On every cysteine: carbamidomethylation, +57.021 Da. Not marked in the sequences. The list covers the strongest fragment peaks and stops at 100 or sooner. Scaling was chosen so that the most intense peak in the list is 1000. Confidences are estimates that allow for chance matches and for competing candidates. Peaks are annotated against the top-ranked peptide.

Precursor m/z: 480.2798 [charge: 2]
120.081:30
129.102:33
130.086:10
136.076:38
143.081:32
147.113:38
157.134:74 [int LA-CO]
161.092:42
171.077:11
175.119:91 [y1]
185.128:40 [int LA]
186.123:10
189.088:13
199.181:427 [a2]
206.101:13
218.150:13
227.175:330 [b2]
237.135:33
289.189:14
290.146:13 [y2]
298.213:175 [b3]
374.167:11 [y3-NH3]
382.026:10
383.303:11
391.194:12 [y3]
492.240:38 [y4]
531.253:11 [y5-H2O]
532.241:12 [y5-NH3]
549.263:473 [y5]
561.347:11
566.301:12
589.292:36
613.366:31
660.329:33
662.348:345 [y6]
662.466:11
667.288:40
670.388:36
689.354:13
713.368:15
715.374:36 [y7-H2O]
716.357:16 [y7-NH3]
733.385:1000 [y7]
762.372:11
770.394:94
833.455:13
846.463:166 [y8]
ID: LLALGTTDR
Conf.: 0.99
Alternatives: none
Mods: none | Elemental formula: C41H74N12O14 | Calculated mass: 958.5447 Da | Precursor mass error: +0.3 ppm | Bonds covered: 8 of 8 | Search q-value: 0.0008 | Source protein: Antichymotrypsin-2-like isoform X1 (LOC113492637, A0A7E5VCJ0) | Order not shown by the fragments: none

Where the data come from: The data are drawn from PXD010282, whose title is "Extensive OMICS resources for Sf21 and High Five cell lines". Organisms in this study: Spodoptera frugiperda and Trichoplusia ni. Sample conditions: strain: High Five; material: cells; extract: tryptic peptides, high pH reversed-phase prefractionated; method: MaxQuant Andromeda peak list, HCD FTMS. enzyme=trypsin. The peak lists were processed by MaxQuant, which moves fragments of known charge to their 1+ m/z.